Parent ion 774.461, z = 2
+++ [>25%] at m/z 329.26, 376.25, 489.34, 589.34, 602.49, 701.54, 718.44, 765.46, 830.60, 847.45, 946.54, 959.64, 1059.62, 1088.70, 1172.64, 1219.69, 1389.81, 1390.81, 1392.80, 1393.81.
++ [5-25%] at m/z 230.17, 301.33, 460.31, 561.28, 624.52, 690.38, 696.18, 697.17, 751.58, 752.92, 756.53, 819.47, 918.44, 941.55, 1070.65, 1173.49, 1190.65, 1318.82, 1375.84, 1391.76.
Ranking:
1. [TMT6plex]-VMEEEVLIK[TMT6plex] | 0.99
Monoisotopic mass: 1546.9046 Da | Matched intensity: 79% | Protein match: ATR-interacting protein (ATRIP, Q8WXE1) | Protein positions: 130-138 | Species: Homo sapiens | Observed mass: 1546.907 Da
Assignments: 301.33 [a1] | 329.26 [b1] | 376.25 [y1] | 460.31 [b2] | 489.34 [y2] | 561.28 [a3] | 589.34 [b3] | 602.49 [y3] | 690.38 [a4] | 701.54 [y4] | 718.44 [b4] | 765.46 [prec-H2O++] | 819.47 [a5] | 830.60 [y5] | 847.45 [b5] | 918.44 [a6] | 941.55 [y6-H2O] | 946.54 [b6] | 959.64 [y6] | 1059.62 [b7] | 1070.65 [y7-H2O] | 1088.70 [y7] | 1172.64 [b8] | 1173.49 [b8 isotope] | 1219.69 [y8]

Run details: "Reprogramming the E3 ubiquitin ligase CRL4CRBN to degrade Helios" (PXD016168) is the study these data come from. Source species: Homo sapiens. Experimental condition: run type: fraction series; strain: Jurkat; material: cells; health: T-cell acute lymphoblastic leukemia cell line; time: 4 hours; tmt channels: vehicle (DMSO) x3, ALV1 1 µM, ALV2 1 µM; fraction: 7. Peptides were generated by digestion with trypsin. Peptides were fragmented with CID and the spectra were recorded on Orbitrap Fusion Lumos. Low-resolution MS/MS; allow 0.5 m/z on fragment masses.